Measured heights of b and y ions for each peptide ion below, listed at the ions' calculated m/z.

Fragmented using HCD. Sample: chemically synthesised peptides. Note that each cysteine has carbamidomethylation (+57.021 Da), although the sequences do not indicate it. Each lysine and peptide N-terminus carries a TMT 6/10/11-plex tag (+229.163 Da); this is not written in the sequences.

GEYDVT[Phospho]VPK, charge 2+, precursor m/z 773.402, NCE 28
473.328:1.00 y2
694.325:0.42 b4
572.397:0.24 y3
376.276:0.14 y1
793.393:0.12 b5
416.234:0.10 b2
287.192:0.04 b1
579.298:0.04 b3
852.479:0.03 y5
1073.475:0.02 b7

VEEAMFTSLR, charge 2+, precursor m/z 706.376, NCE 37
789.401:1.00 b5
175.119:0.94 y1
658.361:0.85 b4
936.470:0.50 b6
1083.514:0.48 y9
587.324:0.40 b3
623.351:0.40 y5
329.239:0.36 b1
825.429:0.30 y7
458.281:0.29 b2
1237.634:0.24 b9
954.471:0.23 y8
1037.517:0.12 b7
375.235:0.10 y3
754.392:0.10 y6
288.203:0.09 y2
1124.550:0.09 b8
476.283:0.06 y4

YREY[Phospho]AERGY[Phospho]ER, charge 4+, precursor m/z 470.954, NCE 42
604.213:1.00 y4
175.119:0.92 y1
461.207:0.67 b4²⁺
480.700:0.54 y7²⁺
393.234:0.42 b1
339.692:0.35 b3²⁺
561.247:0.35 b6²⁺
304.162:0.32 y2
380.661:0.32 y5²⁺
602.215:0.28 y8²⁺
496.726:0.27 b5²⁺
569.565:0.25 b10³⁺
275.171:0.24 b2²⁺
426.534:0.23 b7³⁺
445.541:0.13 b8³⁺
666.737:0.13 y9²⁺
445.182:0.09 y6²⁺
526.551:0.09 b9³⁺